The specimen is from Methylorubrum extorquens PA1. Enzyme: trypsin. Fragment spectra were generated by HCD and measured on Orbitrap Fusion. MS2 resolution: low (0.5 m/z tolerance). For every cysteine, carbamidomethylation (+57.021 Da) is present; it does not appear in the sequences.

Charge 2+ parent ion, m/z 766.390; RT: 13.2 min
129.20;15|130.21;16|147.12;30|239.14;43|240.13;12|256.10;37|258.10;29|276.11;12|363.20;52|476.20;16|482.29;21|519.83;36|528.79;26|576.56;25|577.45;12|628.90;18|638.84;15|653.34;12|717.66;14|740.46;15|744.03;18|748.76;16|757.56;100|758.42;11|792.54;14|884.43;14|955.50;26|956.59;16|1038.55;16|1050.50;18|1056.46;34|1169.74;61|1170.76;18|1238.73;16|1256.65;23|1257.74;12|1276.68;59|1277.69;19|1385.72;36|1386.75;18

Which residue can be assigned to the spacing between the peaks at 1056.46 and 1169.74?
It works out to 113.28, which fits leucine or isoleucine (L/I) (residue mass 113.08).

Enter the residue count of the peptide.
A total of 15 residues.

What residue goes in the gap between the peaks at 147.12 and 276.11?
Difference 128.99, in line with glutamate (E) (residue mass 129.04).

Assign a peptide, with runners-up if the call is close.
  VRPESGNSGATLSEK	0.99

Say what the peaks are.
  129.20 y1-H2O
  147.12 y1
  239.14 b2-NH3
  256.10 b2
  258.10 y2-H2O
  276.11 y2
  363.20 y3
  476.20 y4
  482.29 b4
  528.79 b11++
  628.90 b13++
  638.84 y13++
  740.46 b7
  757.56 prec-H2O++
  792.54 y8
  884.43 b9
  955.50 b10
  956.59 b10 isotope
  1038.55 b11-H2O
  1050.50 y11
  1056.46 b11
  1169.74 b12
  1170.76 b12 isotope
  1256.65 b13
  1257.74 b13 isotope
  1276.68 y13
  1277.69 y13 isotope
  1385.72 b14
  1386.75 b14 isotope

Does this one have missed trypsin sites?
No missed cleavages.

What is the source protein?
Serine/threonine protein kinase (KEC54_05000, A0AAX3WHY4), residues 51 to 65; the same sequence is also encoded elsewhere (other genes: 1).

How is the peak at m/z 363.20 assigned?
The ion at m/z 363.20 is y3, corresponding to the last 3 residues (SEK), charge 1+.